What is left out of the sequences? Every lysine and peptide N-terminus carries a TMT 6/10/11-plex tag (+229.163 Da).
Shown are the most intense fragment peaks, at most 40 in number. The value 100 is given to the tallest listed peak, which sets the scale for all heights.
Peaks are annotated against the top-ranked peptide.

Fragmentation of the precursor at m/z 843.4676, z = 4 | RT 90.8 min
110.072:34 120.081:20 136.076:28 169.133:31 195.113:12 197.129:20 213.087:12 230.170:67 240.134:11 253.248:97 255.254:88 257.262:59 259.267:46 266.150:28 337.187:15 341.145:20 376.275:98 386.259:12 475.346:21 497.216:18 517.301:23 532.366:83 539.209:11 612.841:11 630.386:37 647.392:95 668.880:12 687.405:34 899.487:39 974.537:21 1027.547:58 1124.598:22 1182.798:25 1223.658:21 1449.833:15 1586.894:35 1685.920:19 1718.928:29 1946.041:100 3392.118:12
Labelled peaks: {"376.275": "y1", "475.346": "y2", "532.366": "y3", "647.392": "y4", "386.259": "b2", "517.301": "b3", "630.386": "b4", "687.405": "b5", "899.487": "b7", "1027.547": "b8", "1124.598": "b9", "1223.658": "b10", "1449.833": "b12", "1586.894": "b13", "1946.041": "b16", "1685.920": "prec++", "169.133": "int PV-CO", "195.113": "int PP", "197.129": "int PV", "213.087": "int PD", "240.134": "int PAA", "266.150": "int PPA", "337.187": "int PPAA", "341.145": "int PDQ", "497.216": "int HMLD", "110.072": "imm. H", "230.170": "cleaved tag"}
Likeliest peptide: GVMLGPDQPVILHMLDIPPAAESLN(deam)GVK
Certainty: 99%
PTMs: deamidation on N25; Molecular formula: C146[13C]8H254N34[15N]2O43S2; Calculated mass: 3369.8446 Da; Error: -1.0 ppm; Explained intensity: 68%; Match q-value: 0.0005; Source protein: Malate dehydrogenase (KIW84_063357, A0A9D4W9U4); Position in protein: 28-55; Stretches of unproven order: G1-V2, P6-D7, M14-D16, I17-L24

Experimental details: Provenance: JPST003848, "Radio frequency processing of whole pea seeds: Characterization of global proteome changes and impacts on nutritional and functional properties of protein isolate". organism=Lathyrus oleraceus subsp. oleraceus. The enzyme used for digestion was trypsin. Run on Q Exactive.